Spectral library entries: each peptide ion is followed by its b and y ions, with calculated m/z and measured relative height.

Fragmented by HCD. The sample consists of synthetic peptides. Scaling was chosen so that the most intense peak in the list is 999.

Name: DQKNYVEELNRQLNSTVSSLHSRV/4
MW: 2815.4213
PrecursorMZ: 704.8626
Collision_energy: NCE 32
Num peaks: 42
118.086 75 y1
244.093 246 b2
249.643 221 y4^2
274.187 30 y2
306.185 71 y5^2
349.701 113 y6^2
361.219 236 y3
372.188 70 b3
393.217 323 y7^2
442.751 133 y8^2
486.231 94 b4
493.275 98 y9^2
498.278 678 y4
503.727 45 b8^2
536.791 26 y10^2
604.334 70 y16^3
647.348 96 y17^3
649.294 111 b5
690.363 134 y18^3
695.341 83 b11^2
698.394 354 y6
723.385 131 y19^3
748.362 74 b6
759.371 97 b12^2
777.740 103 y20^3
785.426 999 y7
815.913 132 b13^2
819.410 55 b21^3
849.456 96 y15^2
858.453 234 y22^3
872.934 118 b14^2
877.405 45 b7
884.495 242 y8
905.998 87 y16^2
916.450 70 b15^2
966.974 82 b16^2
970.519 103 y17^2
985.543 53 y9
1035.040 190 y18^2
1072.575 56 y10
1084.575 118 y19^2
1223.128 39 y21^2

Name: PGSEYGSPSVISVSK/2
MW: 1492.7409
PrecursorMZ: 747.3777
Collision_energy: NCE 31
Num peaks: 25
147.113 356 y1
155.081 485 b2
234.145 781 y2
242.114 607 b3
333.213 213 y3
371.156 837 b4
420.245 744 y4
452.261 38 y9^2
533.329 379 y5
534.219 346 b5
591.241 93 b6
632.398 86 y6
678.273 297 b7
719.430 47 y7
775.326 46 b8
816.483 907 y8
862.358 74 b9
903.515 289 y9
960.536 999 y10
1074.510 177 b11
1123.599 597 y11
1161.542 66 b12
1252.642 109 y12
1339.674 160 y13
1396.695 203 y14

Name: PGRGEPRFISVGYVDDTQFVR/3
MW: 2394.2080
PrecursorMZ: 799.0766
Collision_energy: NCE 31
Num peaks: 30
175.119 630 y1
274.187 54 y2
375.704 50 b7^2
421.256 58 y3
449.238 232 b8^2
490.246 35 y8^2
505.780 276 b9^2
549.296 561 b10^2
598.830 347 b11^2
627.341 332 b12^2
650.362 999 y5
708.873 291 b13^2
758.407 221 b14^2
765.389 651 y6
815.920 672 b15^2
873.434 943 b16^2
880.416 724 y7
897.469 56 b8
923.958 75 b17^2
979.484 439 y8
987.987 240 b18^2
1010.553 46 b9
1061.521 123 b19^2
1097.585 62 b10
1111.055 55 b20^2
1121.074 144 y19^2
1142.548 182 y9
1199.569 722 y10
1298.638 125 y11
1385.670 206 y12

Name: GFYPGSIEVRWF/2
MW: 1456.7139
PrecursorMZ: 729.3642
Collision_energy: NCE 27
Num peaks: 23
166.086 13 y1
205.097 64 b2
352.166 12 y2
368.160 58 b3
465.213 7 b4
508.267 45 y3
522.235 4 b5
545.788 999 y9^2
553.785 2 b10^2
607.335 57 y4
609.267 7 b6
627.319 259 y10^2
646.825 2 b11^2
722.351 7 b7
736.378 91 y5
849.462 46 y6
851.393 3 b8
936.494 47 y7
950.462 2 b9
993.515 110 y8
1090.568 464 y9
1106.563 11 b10
1253.631 18 y10

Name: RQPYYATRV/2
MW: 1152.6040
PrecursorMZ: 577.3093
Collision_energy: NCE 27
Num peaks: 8
285.167 335 b2
518.770 999 b8^2
545.283 121 b4
708.346 223 b5
779.383 435 b6
869.452 768 y7
880.431 255 b7
997.510 815 y8

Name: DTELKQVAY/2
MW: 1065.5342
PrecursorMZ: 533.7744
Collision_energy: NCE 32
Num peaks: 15
182.081 999 y1
217.082 190 b2
253.118 293 y2
346.124 232 b3
358.185 45 b6^2
407.719 19 b7^2
459.209 185 b4
480.245 25 y4
587.304 125 b5
608.340 146 y5
715.362 496 b6
721.424 99 y6
814.430 315 b7
850.467 70 y7
885.468 139 b8

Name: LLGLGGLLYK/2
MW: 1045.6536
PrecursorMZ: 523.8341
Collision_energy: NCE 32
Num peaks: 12
147.113 94 y1
227.175 242 b2
284.197 168 b3
310.176 65 y2
423.260 86 y3
511.324 61 b6
536.344 28 y4
593.366 43 y5
650.387 233 y6
763.471 79 y7
820.493 999 y8
933.577 175 y9